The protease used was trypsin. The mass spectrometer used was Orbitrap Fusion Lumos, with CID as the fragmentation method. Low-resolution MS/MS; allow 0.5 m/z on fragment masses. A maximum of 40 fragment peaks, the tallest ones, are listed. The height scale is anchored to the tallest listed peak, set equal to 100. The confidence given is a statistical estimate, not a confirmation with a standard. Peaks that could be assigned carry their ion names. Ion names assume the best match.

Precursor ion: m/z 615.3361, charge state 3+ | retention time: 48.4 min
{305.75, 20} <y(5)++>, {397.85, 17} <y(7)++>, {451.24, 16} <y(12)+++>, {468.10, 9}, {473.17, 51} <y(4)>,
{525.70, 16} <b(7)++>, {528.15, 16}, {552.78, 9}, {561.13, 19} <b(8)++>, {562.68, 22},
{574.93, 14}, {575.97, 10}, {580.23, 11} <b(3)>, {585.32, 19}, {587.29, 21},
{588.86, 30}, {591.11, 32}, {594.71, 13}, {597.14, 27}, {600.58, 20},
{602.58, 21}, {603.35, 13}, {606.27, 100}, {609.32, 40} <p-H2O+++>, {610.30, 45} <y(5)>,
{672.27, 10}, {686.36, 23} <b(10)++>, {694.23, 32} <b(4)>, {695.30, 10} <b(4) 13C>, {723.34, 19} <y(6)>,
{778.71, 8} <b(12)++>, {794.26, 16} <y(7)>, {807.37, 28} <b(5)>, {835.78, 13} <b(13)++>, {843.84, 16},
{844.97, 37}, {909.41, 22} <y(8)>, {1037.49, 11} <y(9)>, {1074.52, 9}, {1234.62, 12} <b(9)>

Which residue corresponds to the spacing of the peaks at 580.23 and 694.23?
Gap: 114.00 | Match: asparagine (N) | Residue mass: 114.04

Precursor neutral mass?
First m/z − 1.00728, then × 3: 1842.986 Da.

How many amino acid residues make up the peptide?
14 amino acid residues.

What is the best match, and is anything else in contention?
1. [TMTpro]-STSNIQDALHGQLR [0.99]

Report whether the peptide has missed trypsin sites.
No, none.